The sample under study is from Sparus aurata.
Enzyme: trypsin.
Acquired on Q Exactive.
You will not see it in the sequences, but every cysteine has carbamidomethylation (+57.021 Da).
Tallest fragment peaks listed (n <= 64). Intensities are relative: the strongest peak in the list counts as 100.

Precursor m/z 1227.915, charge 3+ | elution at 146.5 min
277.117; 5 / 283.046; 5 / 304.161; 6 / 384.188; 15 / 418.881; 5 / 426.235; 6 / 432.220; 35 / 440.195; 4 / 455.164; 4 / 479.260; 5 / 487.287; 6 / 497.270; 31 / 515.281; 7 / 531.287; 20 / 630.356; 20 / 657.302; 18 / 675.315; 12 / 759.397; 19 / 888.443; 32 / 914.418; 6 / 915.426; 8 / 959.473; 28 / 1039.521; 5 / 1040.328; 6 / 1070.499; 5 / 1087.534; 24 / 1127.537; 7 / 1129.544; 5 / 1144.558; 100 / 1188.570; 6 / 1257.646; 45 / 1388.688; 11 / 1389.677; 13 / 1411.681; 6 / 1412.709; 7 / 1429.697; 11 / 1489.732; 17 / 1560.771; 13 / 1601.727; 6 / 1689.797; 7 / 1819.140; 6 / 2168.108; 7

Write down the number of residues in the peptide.
Its length is 34 residues.

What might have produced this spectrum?
ATGATICPSLTNLEGEETFEATMLGQAEEVVQER
Probability correct: 99%
Other candidates: none

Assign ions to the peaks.
- y2, 304.16
- y3, 432.22
- y4, 531.29
- y5, 630.36
- y6, 759.40
- y7, 888.44
- y8, 959.47
- y9, 1087.53
- y10, 1144.56
- y11, 1257.65
- y12, 1388.69
- y13, 1489.73
- y14, 1560.77
- y15, 1689.80
- b6, 515.28
- b7, 675.32
- b14, 1429.70
- y9-NH3, 1070.50
- y10-NH3, 1127.54
- b5-H2O, 384.19
- b6-H2O, 497.27
- b7-H2O, 657.30
- b14-H2O, 1411.68
- a6, 487.29
- internal-FE, 277.12

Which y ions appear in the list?
y2, y3, y4, y5, y6, y7, y8, y9, y10, y11, y12, y13, y14 and y15.

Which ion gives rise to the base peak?
Peak m/z 1144.558 -> y10: the last 10 residues (GQAEEVVQER), charge 1+.

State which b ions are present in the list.
b6, b7 and b14.

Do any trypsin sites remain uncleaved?
Count: 0.